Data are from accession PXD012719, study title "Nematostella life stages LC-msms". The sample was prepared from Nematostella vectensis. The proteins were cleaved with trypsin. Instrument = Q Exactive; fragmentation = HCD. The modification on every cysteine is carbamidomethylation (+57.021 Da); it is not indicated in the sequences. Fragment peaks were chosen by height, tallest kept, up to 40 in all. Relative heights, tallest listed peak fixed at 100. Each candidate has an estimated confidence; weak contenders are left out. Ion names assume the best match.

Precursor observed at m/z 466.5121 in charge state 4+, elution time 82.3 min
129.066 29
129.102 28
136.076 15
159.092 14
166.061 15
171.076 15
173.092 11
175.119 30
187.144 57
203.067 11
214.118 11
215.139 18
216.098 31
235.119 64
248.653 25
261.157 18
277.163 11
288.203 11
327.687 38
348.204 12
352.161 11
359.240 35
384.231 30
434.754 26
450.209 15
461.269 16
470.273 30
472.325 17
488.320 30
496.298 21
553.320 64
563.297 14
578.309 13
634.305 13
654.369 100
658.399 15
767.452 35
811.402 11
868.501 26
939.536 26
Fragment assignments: {"175.119": "y1+", "288.203": "y2+", "359.240": "y3+", "496.298": "y4+", "248.653": "y4++", "553.320": "y5+", "277.163": "y5++", "654.369": "y6+", "327.687": "y6++", "767.452": "y7+", "384.231": "y7++", "868.501": "y8+", "434.754": "y8++", "939.536": "y9+", "470.273": "y9++", "216.098": "b2+", "450.209": "b4+", "563.297": "b5+", "811.402": "b7+", "461.269": "y9-H2O++", "173.092": "internal AT", "187.144": "internal TI-CO", "215.139": "internal TI", "235.119": "internal PH", "261.157": "internal IF", "348.204": "internal PHI"}
Hits:
1. TNPHIFTIATLTGHAIR (near certain)
Mods: none; Calculated mass: 1862.0163 Da; Neutral mass: 1862.019 Da